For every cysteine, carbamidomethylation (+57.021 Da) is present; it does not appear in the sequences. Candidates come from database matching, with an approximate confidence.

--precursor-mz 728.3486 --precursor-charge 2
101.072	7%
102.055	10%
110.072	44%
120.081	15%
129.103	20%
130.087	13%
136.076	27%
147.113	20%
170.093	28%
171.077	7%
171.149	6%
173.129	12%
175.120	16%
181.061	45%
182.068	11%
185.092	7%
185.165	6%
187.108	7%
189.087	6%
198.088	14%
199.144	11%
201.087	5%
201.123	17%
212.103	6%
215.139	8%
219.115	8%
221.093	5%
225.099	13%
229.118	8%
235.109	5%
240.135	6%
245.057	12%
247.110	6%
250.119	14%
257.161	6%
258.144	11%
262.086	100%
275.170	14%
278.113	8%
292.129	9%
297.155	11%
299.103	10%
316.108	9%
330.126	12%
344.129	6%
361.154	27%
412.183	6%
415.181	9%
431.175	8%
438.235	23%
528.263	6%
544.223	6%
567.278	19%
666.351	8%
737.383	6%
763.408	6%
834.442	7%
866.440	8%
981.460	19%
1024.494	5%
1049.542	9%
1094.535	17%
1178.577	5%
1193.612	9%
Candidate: NYESQAFVVENR
Conf.: fairly confident
Other contenders: none close
Molecular formula: C63H94N18O22
Theoretical neutral mass: 1454.6790 Da
Share of listed intensity explained: 15%
Cleavages seen: 5 of 11
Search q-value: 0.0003
Species: Caenorhabditis elegans
Precursor neutral mass: 1454.683 Da
Order not fixed by the main ion series: N1-Y2, S4-Q5, F7-N11
Interpreted peaks: y1+ 175.120; y6+ 763.408; y7+ 834.442; y9+ 1049.542; y10+ 1178.577; b2+ 278.113; a2+ 250.119; imm. Q 101.072; imm. E 102.055; imm. F 120.081; imm. Y 136.076

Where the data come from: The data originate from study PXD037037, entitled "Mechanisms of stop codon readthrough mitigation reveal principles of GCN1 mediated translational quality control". Species in the dataset: Caenorhabditis elegans and Homo sapiens. The proteins were cleaved with trypsin. Instrument = Q Exactive HF; fragmentation = HCD.